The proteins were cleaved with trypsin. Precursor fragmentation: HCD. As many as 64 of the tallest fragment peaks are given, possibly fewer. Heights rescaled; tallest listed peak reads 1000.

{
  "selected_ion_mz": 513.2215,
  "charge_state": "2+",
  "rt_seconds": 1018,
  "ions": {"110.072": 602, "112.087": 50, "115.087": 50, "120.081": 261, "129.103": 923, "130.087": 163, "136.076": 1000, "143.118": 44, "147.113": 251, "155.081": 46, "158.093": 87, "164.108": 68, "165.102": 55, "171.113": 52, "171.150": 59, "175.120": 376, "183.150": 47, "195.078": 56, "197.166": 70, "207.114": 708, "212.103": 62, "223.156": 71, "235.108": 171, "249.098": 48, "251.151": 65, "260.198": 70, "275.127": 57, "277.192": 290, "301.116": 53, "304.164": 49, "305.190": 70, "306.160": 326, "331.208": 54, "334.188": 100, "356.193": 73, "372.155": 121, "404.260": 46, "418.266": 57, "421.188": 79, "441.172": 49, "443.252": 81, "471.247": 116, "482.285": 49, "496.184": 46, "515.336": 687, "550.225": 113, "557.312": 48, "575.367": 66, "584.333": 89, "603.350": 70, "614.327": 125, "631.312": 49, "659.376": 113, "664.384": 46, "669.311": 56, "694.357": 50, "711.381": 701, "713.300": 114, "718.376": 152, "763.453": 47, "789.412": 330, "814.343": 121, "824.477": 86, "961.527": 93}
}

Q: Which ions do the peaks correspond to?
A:
| m/z | ion |
|---|---|
| 175.120 | y(1) +R |
| 306.160 | y(2) +M |
| 421.188 | y(3) +D |
| 550.225 | y(4) +E |
| 713.300 | y(5) +Y |
| 814.343 | y(6) +T |
| 212.103 | b(2) +NP |
| 158.093 | y(1)-NH3 |
| 195.078 | b(2)-NH3 |
| 112.087 | immonium R-NH3 |
| 136.076 | immonium Y |

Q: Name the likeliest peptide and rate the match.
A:
1. NPTYEDMR 99%
Likely also present: AYADNASALK [z=2] - y(1) 147.113, b(2) 235.108, y(2) 260.198, y(4) 418.266, y(6) 603.350, y(7) 718.376, y(8) 789.412